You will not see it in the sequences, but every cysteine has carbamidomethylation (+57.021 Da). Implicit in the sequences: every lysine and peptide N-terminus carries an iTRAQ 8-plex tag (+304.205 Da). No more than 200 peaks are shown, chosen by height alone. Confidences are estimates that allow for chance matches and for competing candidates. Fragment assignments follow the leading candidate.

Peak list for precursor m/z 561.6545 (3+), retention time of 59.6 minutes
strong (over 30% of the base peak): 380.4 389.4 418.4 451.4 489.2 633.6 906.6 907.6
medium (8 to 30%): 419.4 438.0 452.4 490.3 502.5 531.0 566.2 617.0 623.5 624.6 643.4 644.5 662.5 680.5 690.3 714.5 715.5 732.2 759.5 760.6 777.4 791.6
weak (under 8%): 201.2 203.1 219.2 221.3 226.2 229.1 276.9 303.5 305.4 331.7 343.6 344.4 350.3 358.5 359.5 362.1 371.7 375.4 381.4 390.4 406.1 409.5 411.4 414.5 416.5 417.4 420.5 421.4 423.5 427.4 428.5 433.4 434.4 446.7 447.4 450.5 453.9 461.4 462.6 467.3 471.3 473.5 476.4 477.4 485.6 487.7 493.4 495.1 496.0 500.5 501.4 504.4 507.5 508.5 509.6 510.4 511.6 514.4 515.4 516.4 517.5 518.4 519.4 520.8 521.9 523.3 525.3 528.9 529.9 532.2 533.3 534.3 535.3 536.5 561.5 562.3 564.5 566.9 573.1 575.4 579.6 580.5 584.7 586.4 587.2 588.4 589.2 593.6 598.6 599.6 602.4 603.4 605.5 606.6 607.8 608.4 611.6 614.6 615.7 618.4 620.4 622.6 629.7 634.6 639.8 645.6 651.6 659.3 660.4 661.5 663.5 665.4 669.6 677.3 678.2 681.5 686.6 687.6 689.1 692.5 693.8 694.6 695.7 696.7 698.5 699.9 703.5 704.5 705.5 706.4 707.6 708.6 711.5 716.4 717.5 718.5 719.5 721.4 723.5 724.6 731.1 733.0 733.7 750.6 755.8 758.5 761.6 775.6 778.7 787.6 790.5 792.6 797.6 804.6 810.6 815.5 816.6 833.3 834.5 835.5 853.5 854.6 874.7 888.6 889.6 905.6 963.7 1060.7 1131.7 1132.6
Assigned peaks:
380.4 y5-H2O(2+)
389.4 y5(2+)
418.4 b1
419.4 b1 M+1
438.0 y6-H2O(2+)
451.4 y1
452.4 y1 M+1
502.5 b6(2+)
515.4 b2
531.0 b7(2+)
566.2 b8(2+)
617.0 b9(2+)
623.5 y3
624.6 y9-H2O(2+)
633.6 y9(2+)
644.5 b3
645.6 b3 M+1
662.5 y4-H2O
680.5 y4
759.5 y5-H2O
760.6 y5-H2O M+1
777.4 y5
791.6 b4
792.6 b4 M+1
906.6 b5
907.6 b5 M+1
1060.7 b7
1131.7 b8
1132.6 b8 M+1
Assignment: IPEFDPGATK
Reliability: 0.99
Theoretical neutral mass: 1681.9500 Da
Error: -5.0 ppm
Explained intensity: 55%
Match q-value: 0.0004

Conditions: The material is from Rattus rattus. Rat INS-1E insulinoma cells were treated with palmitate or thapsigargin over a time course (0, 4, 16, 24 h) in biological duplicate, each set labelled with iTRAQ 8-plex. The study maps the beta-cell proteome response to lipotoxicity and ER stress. Sample conditions: material: INS-1E insulinoma cells; strain: INS-1E. Proteins were proteolysed with trypsin. The peptide ions were fragmented by CID; the mass spectrometer was LTQ Orbitrap Velos. Fragment masses are of low resolution, good to about 0.5 m/z.